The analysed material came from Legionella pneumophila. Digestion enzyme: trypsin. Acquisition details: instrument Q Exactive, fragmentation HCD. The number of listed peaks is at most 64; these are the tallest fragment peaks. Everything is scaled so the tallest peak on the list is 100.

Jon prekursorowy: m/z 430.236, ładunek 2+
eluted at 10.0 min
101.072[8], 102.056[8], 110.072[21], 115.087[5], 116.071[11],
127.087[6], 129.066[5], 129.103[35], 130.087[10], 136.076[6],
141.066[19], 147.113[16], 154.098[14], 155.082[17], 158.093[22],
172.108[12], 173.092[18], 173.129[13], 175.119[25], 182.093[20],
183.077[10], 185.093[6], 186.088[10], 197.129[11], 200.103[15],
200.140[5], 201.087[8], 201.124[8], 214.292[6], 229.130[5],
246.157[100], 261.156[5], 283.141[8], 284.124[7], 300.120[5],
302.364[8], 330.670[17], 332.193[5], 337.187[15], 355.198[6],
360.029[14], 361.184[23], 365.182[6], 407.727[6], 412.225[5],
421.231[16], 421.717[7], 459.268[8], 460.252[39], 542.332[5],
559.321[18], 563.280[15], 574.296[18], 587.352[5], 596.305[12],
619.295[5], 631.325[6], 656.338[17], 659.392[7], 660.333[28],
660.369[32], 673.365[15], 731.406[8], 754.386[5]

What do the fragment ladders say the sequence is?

For precursor m/z 430.236 and charge 2+: neutral mass 858.457 Da.

Take water plus a proton (19.018) as the start and read the y series from the C-terminus:
y1 175.119: +156.101 = R
y2 246.157: +71.038 = A
y3 361.184: +115.027 = D
y4 460.252: +99.068 = V
y5 559.321: +99.069 = V
y6 660.369: +101.048 = T
y7 731.406: +71.037 = A
Whole peptide (MH+) minus the last y ion: 128.06 = Q

The assignment is QATVVDAR, and calculation gives its mass as 858.456 Da.

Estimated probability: 0.99
Peak identities: 101.072: a1, 155.082: int. AT-H2O, 158.093: y1-NH3, 172.108: a2, 173.092: int. AT, 173.129: int. TV-CO, 175.119: y1, 182.093: b2-H2O, 183.077: b2-NH3, 200.103: b2, 201.124: int. TV, 229.130: y2-NH3, 246.157: y2, 283.141: b3-H2O, 284.124: b3-NH3, 361.184: y3, 421.231: parent-H2O^2, 460.252: y4, 559.321: y5, 596.305: b6-H2O, 660.369: y6, 731.406: y7